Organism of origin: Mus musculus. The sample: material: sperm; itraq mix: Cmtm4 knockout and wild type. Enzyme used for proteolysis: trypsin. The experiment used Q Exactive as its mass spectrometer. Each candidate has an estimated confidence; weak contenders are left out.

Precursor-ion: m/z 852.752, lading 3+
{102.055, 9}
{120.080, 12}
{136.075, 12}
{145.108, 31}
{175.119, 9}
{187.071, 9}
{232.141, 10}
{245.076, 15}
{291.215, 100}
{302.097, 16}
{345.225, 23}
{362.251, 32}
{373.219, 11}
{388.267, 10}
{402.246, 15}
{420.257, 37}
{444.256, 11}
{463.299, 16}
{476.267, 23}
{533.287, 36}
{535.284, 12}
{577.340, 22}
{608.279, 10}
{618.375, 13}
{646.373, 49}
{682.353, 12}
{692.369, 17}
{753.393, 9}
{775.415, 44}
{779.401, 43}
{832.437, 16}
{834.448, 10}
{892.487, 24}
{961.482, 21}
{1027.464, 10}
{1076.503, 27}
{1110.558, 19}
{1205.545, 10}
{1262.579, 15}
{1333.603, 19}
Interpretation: [iTRAQ4plex]-SIMGLEGEDEGAISMLSDNTAK[iTRAQ4plex]
Probability: 99%
Not ruled out: none in contention
Mods: an iTRAQ 4-plex tag on the N-terminus and an iTRAQ 4-plex tag on K22; Molecular formula: C100[13C]6H178N26[15N]2O40S2; Calculated monoisotopic mass: 2555.2339 Da; Share of listed intensity explained: 79%; Protein: Sec1 family domain-containing protein 1 (Scfd1, Q8BRF7); Protein positions: 357-378; Protein's organism: Mus musculus; Measured neutral mass: 2555.234 Da; Order taken from the database: S14-M15
Matched peaks: 291.215: y(1) | 362.251: y(2) | 463.299: y(3) | 577.340: y(4) | 692.369: y(5) | 779.401: y(6) | 892.487: y(7) | 1110.558: y(9) | 232.141: b(1) | 345.225: b(2) | 476.267: b(3) | 533.287: b(4) | 646.373: b(5) | 775.415: b(6) | 832.437: b(7) | 961.482: b(8) | 1076.503: b(9) | 1205.545: b(10) | 1262.579: b(11) | 1333.603: b(12) | 618.375: a(5) | 187.071: internal EG | 245.076: internal ED | 302.097: internal GED | 102.055: immonium E | 145.108: whole tag